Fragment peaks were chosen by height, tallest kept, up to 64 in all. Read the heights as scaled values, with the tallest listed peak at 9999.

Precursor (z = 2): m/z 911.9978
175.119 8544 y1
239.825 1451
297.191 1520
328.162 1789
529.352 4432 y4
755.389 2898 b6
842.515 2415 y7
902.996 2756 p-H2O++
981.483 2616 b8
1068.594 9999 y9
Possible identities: {"(-17.03)-QWISTRPEIAEQLLR": 0.90}
PTMs: cyclisation to pyroglutamate on the N-terminus
Formula: C82H131N23O24
Monoisotopic mass: 1821.9737 Da
Intensity explained: 88%
Protein's organism: Amycolatopsis mediterranei
Measured neutral mass: 1821.981 Da

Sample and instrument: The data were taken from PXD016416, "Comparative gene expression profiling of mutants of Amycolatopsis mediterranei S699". Sample: Amycolatopsis mediterranei S699. The sample: material: cells. Digestion of the proteins employed trypsin. Data were collected on Q Exactive.